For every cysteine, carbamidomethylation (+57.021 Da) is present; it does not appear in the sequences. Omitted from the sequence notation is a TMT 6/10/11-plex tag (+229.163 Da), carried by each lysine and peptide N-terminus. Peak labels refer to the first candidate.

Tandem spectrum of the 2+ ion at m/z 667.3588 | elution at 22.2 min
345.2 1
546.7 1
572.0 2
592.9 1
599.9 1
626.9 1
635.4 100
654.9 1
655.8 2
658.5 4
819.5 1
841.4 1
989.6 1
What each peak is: p-H2O++ (658.5)
Top hit: DLQM[Oxidation]NQALR 60%
Neutral mass: 1332.703 Da

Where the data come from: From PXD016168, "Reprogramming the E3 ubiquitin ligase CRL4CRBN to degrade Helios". Organism of origin: Homo sapiens. Enzymatic digestion was performed using trypsin. Recorded with CID fragmentation (instrument: Orbitrap Fusion Lumos). Expect fragment mass errors of up to 0.5 m/z.